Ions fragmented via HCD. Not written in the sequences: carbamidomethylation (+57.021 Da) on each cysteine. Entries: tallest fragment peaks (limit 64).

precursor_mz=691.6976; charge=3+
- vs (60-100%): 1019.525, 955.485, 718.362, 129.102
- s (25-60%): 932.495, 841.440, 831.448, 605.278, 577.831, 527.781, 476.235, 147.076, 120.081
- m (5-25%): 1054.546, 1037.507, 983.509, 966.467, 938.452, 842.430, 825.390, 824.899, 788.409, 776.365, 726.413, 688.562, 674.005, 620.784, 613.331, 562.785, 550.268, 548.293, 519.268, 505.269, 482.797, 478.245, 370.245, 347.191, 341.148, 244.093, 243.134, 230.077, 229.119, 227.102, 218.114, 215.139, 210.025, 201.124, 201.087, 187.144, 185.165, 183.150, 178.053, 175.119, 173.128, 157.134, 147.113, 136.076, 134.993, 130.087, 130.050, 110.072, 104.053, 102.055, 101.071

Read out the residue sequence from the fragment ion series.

Precursor m/z 691.6976, charge 3+, neutral mass 2072.071 Da.

y series from the C-terminal end, starting value H2O + H+ (19.018):
y1 147.113: +128.095 = K
y3 347.191: +200.078 = possibly A + E (order not shown)
y4 476.235: +129.044 = E
y5 605.278: +129.043 = E
y6 718.362: +113.084 = L/I
y7 831.448: +113.086 = L/I
y8 932.495: +101.047 = T
y9 1019.525: +87.030 = S
From: last y ion; to: whole peptide (MH+); difference: 1053.55 = a gap that this step does not resolve

The b series is read from the N-terminus and starts from a proton (1.007):
b ion 370.245: +369.238 = a gap that this step does not resolve
b ion 613.331: +243.086 = possibly D + Q, or E + N, or G + W (order not shown)
b ion 726.413: +113.082 = L/I
b ion 841.440: +115.027 = D
b ion 955.485: +114.045 = N
b ion 1054.546: +99.061 = V

Reading, N- to C-terminus: <gap 369.238><gap 243.086>LDNVSTLLEE<gap 200.078>K (unresolved stretches are given as masses). I and L are not distinguished.

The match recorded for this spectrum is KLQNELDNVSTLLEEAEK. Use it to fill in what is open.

369.238 = KLQ (calculated 369.238)
243.086 = NE (calculated 243.086)
200.078 = AE (calculated 200.080)
Total: 2072.064 Da calculated, 2072.071 Da from the precursor.

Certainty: secure
Identified fragments: 1019.525 -> y9+; 955.485 -> b8+; 718.362 -> y6+; 129.102 -> y1-H2O+; 932.495 -> y8+; 605.278 -> y5+; 841.440 -> b7+; 527.781 -> b9++; 831.448 -> y7+; 476.235 -> y4+; 147.113 -> y1+; 613.331 -> b5+; 230.077 -> internal-DN; 1054.546 -> b9+; 187.144 -> internal-TL-CO; 938.452 -> b8-NH3+; 726.413 -> b6+; 562.785 -> b10-NH3++; 201.124 -> internal-LD-CO; 347.191 -> y3+; 478.245 -> b8++; 215.139 -> internal-TL; 243.134 -> internal-EL; 370.245 -> b3+; 102.055 -> immonium E; 101.071 -> immonium Q; 201.087 -> internal-EA; 244.093 -> internal-NE; 130.087 -> y1-NH3+; 229.119 -> internal-LD; 519.268 -> b9-NH3++